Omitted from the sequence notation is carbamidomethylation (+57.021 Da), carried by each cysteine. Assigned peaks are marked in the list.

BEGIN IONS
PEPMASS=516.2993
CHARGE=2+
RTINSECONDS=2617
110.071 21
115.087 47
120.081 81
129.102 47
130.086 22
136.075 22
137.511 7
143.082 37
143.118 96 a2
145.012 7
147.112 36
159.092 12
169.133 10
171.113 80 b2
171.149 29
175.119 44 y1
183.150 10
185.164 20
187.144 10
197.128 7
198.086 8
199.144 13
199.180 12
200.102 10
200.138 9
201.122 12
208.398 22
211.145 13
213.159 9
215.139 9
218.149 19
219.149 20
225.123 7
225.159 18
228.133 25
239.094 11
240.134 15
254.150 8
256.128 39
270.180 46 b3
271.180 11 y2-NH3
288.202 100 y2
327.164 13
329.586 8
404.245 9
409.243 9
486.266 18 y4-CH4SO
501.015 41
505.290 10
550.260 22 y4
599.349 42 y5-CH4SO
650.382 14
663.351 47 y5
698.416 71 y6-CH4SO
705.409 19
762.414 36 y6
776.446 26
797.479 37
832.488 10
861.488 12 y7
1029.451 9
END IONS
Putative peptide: GLVVLM[Oxidation]DIR
How sure: 99%
Molecular formula: C45H82N12O13S
Precursor error: -0.4 ppm
Matched intensity: 41%
Cleavages seen: 6 of 8

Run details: Proteins were proteolysed with trypsin. Fragmentation was carried out by HCD, with Q Exactive as the instrument.